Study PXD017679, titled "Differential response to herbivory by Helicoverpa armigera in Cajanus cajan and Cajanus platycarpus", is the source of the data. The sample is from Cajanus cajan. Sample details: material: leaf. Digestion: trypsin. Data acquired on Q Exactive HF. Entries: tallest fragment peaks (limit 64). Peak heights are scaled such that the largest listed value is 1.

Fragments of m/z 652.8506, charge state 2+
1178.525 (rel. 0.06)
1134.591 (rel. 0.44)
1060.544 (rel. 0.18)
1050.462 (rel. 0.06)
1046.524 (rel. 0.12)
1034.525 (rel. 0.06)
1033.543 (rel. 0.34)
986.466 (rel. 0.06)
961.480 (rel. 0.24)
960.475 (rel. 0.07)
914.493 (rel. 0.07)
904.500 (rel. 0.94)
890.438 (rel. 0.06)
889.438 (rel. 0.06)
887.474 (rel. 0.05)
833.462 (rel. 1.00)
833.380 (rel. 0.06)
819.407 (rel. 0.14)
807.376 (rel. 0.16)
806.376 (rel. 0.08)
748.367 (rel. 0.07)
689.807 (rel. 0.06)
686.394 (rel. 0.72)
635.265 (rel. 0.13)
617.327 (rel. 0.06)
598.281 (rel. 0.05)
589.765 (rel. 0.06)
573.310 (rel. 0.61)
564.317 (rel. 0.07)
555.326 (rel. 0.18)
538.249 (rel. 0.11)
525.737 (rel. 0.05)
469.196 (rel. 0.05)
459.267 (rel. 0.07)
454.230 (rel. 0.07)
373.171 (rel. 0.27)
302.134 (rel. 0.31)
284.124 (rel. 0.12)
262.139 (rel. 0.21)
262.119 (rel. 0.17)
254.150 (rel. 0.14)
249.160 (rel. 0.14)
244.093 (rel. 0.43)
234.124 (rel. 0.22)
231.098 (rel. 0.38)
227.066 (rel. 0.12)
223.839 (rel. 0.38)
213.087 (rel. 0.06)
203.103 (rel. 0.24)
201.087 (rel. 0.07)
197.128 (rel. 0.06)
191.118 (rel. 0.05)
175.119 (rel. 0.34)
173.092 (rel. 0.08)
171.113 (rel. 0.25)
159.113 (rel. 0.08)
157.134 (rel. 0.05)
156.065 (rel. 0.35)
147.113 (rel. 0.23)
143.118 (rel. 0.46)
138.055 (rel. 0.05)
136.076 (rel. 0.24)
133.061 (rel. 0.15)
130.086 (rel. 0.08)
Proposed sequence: AVTEAFINAAAAR (99%)
Calculated mass: 1303.6884 Da; Error: -1.4 ppm; Backbone bonds with an ion: 9 of 12; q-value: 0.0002; Protein: Basic 7S globulin (KK1_001789, A0A151SLE6); Location: 130-142; Precursor neutral mass: 1303.687 Da; Order not shown by the fragments: none
Marked peaks:
1178.525 (rel. 0.06) = none
1134.591 (rel. 0.44) = y11
1060.544 (rel. 0.18) = none
1050.462 (rel. 0.06) = none
1046.524 (rel. 0.12) = none
1034.525 (rel. 0.06) = none
1033.543 (rel. 0.34) = y10
986.466 (rel. 0.06) = none
961.480 (rel. 0.24) = none
960.475 (rel. 0.07) = none
914.493 (rel. 0.07) = none
904.500 (rel. 0.94) = y9
890.438 (rel. 0.06) = none
889.438 (rel. 0.06) = none
887.474 (rel. 0.05) = y9-NH3
833.462 (rel. 1.00) = y8
833.380 (rel. 0.06) = none
819.407 (rel. 0.14) = none
807.376 (rel. 0.16) = none
806.376 (rel. 0.08) = none
748.367 (rel. 0.07) = none
689.807 (rel. 0.06) = none
686.394 (rel. 0.72) = y7
635.265 (rel. 0.13) = none
617.327 (rel. 0.06) = y12++
598.281 (rel. 0.05) = none
589.765 (rel. 0.06) = none
573.310 (rel. 0.61) = y6
564.317 (rel. 0.07) = none
555.326 (rel. 0.18) = none
538.249 (rel. 0.11) = none
525.737 (rel. 0.05) = none
469.196 (rel. 0.05) = none
459.267 (rel. 0.07) = y5
454.230 (rel. 0.07) = b5-H2O
373.171 (rel. 0.27) = none
302.134 (rel. 0.31) = internal TEA
284.124 (rel. 0.12) = internal TEA-H2O
262.139 (rel. 0.21) = none
262.119 (rel. 0.17) = none
254.150 (rel. 0.14) = b3-H2O
249.160 (rel. 0.14) = none
244.093 (rel. 0.43) = none
234.124 (rel. 0.22) = none
231.098 (rel. 0.38) = internal TE
227.066 (rel. 0.12) = none
223.839 (rel. 0.38) = none
213.087 (rel. 0.06) = internal TE-H2O
203.103 (rel. 0.24) = internal TE-CO
201.087 (rel. 0.07) = internal EA
197.128 (rel. 0.06) = none
191.118 (rel. 0.05) = none
175.119 (rel. 0.34) = y1
173.092 (rel. 0.08) = internal EA-CO
171.113 (rel. 0.25) = b2
159.113 (rel. 0.08) = none
157.134 (rel. 0.05) = none
156.065 (rel. 0.35) = none
147.113 (rel. 0.23) = none
143.118 (rel. 0.46) = a2
138.055 (rel. 0.05) = none
136.076 (rel. 0.24) = none
133.061 (rel. 0.15) = none
130.086 (rel. 0.08) = none